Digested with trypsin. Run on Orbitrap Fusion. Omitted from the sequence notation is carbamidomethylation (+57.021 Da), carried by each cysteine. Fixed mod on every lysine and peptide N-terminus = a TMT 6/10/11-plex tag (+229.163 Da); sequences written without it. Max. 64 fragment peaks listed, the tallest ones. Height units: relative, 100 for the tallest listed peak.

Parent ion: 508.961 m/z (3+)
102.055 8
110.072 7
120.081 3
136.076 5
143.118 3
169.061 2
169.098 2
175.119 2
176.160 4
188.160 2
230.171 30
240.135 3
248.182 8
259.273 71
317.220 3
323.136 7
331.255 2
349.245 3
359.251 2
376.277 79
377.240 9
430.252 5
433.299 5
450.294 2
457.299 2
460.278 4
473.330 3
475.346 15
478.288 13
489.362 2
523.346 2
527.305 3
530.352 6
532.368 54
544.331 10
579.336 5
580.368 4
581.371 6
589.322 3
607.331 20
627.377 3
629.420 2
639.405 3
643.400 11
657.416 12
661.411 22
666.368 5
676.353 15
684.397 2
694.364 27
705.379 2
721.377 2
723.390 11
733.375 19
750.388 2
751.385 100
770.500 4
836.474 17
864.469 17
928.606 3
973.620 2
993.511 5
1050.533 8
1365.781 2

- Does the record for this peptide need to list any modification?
  None to report.

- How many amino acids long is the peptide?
  It has 10 residues.

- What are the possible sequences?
  1) FTESGLEGVK | 0.99

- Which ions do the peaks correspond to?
  Imm-E: 102.055
Imm-F: 120.081
cleaved tag: 230.171
a1: 349.245
y1-17: 359.251
y1: 376.277
b1: 377.240
a2: 450.294
b2-18: 460.278
y2: 475.346
b2: 478.288
y3: 532.368
a3: 579.336
b3-18: 589.322
b3: 607.331
y4-18: 643.400
y4: 661.411
a4: 666.368
b4-18: 676.353
b4: 694.364
a5: 723.390
b5-18: 733.375
b5: 751.385
a6: 836.474
b6: 864.469
b7: 993.511
b8: 1050.533

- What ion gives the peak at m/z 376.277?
  The ion observed at m/z 376.277 is y1. It represents the last residue (K), charge 1+.

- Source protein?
  Uncharacterized protein YlbA (ylbA, O34743), residues 4 to 13.

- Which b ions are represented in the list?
  b1, b2, b3, b4, b5, b6, b7 and b8.

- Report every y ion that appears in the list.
  y1, y2, y3 and y4.